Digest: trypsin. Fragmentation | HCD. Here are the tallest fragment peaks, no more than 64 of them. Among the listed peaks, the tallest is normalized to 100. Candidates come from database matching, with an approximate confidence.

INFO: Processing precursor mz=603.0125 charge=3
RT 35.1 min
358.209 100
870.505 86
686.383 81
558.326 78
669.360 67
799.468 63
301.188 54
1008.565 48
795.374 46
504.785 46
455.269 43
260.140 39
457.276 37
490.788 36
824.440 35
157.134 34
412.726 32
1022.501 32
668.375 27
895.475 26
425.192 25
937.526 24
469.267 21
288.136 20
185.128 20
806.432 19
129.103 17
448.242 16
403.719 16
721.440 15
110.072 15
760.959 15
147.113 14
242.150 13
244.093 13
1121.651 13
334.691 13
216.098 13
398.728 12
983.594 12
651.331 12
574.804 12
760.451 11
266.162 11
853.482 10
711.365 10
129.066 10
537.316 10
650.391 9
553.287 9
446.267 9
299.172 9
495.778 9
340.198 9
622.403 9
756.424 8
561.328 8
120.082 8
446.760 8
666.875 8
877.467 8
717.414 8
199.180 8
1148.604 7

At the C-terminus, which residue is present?
K, lysine.

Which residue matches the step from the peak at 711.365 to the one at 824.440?
The gap amounts to 113.075; the matching residue is leucine or isoleucine (L/I) at residue mass 113.084.

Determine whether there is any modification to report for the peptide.
Negative.

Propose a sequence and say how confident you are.
TWHKGTLIAIQTVGPGK
How sure: confident, 99%

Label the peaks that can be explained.
y1 = 147.113, y3 = 301.188, y4 = 358.209, y5 = 457.276, y6 = 558.326, y7 = 686.383, y8 = 799.468, y9 = 870.505, y10 = 983.594, y15²⁺ = 760.451, b2 = 288.136, b3 = 425.192, b4 = 553.287, b6 = 711.365, b7 = 824.440, b7²⁺ = 412.726, b8 = 937.526, b8²⁺ = 469.267, b9 = 1008.565, b9²⁺ = 504.785, b10 = 1121.651, b10²⁺ = 561.328, y1-H2O = 129.103, y4-H2O = 340.198, y7-H2O = 668.375, y7-NH3 = 669.360, y7-H2O²⁺ = 334.691, b7-H2O = 806.432, b7-H2O²⁺ = 403.719, b9-H2O²⁺ = 495.778, b12-H2O²⁺ = 666.875, a2 = 260.140, internal IA-CO = 157.134, internal IA = 185.128, internal IQ = 242.150, internal HK = 266.162, immonium H = 110.072, y15²⁺ iso1 = 760.959

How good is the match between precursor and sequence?
By calculation the m/z is 603.0123, which means an error of +0.3 ppm.